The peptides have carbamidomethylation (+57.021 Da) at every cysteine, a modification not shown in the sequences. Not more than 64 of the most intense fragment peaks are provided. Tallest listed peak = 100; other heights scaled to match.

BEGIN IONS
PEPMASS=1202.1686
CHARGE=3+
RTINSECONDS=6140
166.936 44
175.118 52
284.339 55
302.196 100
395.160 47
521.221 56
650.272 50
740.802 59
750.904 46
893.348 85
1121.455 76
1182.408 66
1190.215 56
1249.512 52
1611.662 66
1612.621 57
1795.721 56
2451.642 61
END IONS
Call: GQEM(ox)SDHYM(ox)APLSSATAALACMQDIQDECWR - 90%
Elemental formula: C147H226N42O54S5
Calculated mass: 3603.4833 Da
Bonds covered: 8 of 30
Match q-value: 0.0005
Precursor neutral mass: 3603.484 Da
Order taken from the database: G1-A10, P11-A17, A18-M22, D24-I25, Q26-D27, C29-W30
Fragment assignments:
mz,ion
175.118,y1
521.221,y3
650.272,y4
893.348,y6
1121.455,y8
1249.512,y9
1795.721,y14
1182.408,b10

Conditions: Origin (species): Phaeodactylum tricornutum. Sample details: strain: Pt1 CCMP2561; material: cells; time: 7 days. Proteins were subjected to digestion with trypsin. How were the spectra acquired? On Q Exactive HF, using HCD.